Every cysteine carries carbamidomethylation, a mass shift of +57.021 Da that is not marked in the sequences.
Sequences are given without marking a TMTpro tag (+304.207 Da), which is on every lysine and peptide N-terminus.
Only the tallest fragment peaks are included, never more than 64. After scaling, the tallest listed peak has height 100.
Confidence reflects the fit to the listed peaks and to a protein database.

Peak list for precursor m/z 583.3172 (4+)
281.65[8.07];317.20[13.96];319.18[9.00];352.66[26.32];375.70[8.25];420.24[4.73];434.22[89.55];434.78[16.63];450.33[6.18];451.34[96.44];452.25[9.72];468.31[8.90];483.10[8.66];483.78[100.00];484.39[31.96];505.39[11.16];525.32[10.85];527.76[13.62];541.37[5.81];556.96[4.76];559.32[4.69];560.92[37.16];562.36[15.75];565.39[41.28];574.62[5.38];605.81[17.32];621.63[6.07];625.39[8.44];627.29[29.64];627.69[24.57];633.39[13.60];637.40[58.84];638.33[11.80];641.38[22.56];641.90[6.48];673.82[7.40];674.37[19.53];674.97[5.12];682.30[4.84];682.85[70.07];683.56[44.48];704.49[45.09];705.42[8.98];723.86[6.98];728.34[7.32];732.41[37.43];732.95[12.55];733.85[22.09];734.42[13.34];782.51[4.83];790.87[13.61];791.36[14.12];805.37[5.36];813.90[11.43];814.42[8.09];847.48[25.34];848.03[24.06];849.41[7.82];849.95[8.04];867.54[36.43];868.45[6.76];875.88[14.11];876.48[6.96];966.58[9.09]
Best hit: TVQAYVDEANANLGEK
Confidence: 0.99
Alternatives: none close
PTMs: only the fixed ones
Calculated mass: 2329.2411 Da
Error: -0.6 ppm
Share of listed intensity explained: 49%
Bond coverage: 14 of 15
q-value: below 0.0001
Protein match: Elongation factor Ts (tsf, A0A291QGI1)
Neutral mass: 2329.240 Da
Residues the ladder does not order: T1-V2
Peak labels: y3++ = 319.18 | y1 = 451.34 | y1 isotope = 452.25 | y6++ = 468.31 | b2 = 505.39 | y7++ = 525.32 | y8++ = 560.92 | y2-H2O = 562.36 | b8++ = 605.81 | y9++ = 625.39 | b3 = 633.39 | y3 = 637.40 | y3 isotope = 638.33 | b9++ = 641.38 | y10++ = 682.85 | b4 = 704.49 | b4 isotope = 705.42 | y11++ = 732.41 | b11++ = 733.85 | b12++ = 791.36 | y12++ = 813.90 | b13++ or y5-NH3 = 847.48 | b5 = 867.54 | b5 isotope = 868.45 | b14++ = 875.88 | b6 = 966.58

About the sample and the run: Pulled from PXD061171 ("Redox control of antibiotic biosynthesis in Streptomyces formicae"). In terms of species, the sample is from Streptomyces formicae. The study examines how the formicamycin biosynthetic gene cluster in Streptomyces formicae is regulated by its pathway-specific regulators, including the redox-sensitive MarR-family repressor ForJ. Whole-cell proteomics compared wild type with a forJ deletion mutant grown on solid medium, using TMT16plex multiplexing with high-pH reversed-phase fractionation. Experimental condition: material: whole-cell biomass; medium: SFM agar; time: 5 days growth. The digestion used trypsin. These are CID spectra acquired on Orbitrap Eclipse. The fragment scans are low resolution (about ±0.5 m/z).